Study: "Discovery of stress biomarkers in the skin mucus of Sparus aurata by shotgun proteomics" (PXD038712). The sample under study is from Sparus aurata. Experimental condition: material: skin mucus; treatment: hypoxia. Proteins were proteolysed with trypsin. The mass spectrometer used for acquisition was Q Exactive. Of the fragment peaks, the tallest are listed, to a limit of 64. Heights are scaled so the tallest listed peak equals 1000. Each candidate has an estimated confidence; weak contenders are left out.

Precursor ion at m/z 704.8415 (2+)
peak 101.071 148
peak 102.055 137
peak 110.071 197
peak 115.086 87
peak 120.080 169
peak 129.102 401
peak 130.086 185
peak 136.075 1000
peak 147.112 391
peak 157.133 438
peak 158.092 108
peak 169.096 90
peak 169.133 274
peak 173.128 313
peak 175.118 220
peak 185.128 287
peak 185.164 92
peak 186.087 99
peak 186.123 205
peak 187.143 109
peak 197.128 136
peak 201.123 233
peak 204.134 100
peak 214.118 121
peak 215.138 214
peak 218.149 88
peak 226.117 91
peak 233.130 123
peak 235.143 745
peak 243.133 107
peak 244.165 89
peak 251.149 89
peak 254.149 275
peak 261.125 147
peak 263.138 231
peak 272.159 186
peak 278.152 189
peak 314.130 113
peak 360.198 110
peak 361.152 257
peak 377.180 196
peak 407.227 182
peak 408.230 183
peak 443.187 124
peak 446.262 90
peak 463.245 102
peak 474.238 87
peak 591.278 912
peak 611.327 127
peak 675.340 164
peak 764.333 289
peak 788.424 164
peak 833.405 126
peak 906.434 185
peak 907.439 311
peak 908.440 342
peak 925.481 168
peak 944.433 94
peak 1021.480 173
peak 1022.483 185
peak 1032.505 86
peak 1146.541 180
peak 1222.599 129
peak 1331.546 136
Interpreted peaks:
101.071,immonium Q
102.055,immonium E
129.102,y1-H2O
130.086,y1-NH3
136.075,immonium Y
147.112,y1
235.143,a2
261.125,y2-NH3
263.138,b2
278.152,y2
377.180,b3
443.187,NAQE internal
591.278,y5
833.405,y7
944.433,y8-NH3
1032.505,y9
1146.541,y10
Call: YVNAQEIPTDMK
Confidence: 0.99
Monoisotopic mass: 1407.6704 Da
Measured neutral mass: 1407.668 Da
Residues whose order the peaks leave open: Y1-V2, A4-Q5, E6-I7, P8-D10